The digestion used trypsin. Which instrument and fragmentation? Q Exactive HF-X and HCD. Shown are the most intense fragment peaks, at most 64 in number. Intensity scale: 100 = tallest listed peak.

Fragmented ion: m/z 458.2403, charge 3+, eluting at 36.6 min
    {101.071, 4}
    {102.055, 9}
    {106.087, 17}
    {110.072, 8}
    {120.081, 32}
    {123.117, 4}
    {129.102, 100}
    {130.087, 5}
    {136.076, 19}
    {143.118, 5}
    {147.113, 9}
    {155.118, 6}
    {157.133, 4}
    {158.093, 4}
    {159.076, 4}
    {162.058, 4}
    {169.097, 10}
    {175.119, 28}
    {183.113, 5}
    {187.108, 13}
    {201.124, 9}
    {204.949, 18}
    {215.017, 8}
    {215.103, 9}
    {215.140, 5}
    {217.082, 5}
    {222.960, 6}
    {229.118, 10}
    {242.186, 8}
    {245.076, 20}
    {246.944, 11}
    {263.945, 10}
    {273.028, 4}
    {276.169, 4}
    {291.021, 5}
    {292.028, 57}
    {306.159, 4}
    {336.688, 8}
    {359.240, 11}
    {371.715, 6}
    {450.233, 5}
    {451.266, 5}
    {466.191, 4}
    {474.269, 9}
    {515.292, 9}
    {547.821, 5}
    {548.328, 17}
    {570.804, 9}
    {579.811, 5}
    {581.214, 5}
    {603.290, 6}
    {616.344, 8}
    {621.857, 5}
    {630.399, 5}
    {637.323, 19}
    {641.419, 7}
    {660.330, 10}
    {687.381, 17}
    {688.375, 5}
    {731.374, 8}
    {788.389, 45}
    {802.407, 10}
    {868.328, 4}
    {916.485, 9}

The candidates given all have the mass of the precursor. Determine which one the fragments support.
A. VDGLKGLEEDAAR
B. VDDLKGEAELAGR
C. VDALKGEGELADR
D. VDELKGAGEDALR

D.

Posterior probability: 0.99
Ions assigned: 175.12 [y1]; 359.24 [y3]; 474.27 [y4]; 660.33 [y6]; 731.37 [y7]; 788.39 [y8]; 916.49 [y9]; 515.29 [y10^2]; 579.81 [y11^2]; 637.32 [y12^2]; 215.10 [b2]; 450.23 [b9^2]; 158.09 [y1-17]; 570.80 [y11-18^2]; 187.11 [a2]; 102.06 [imm. E]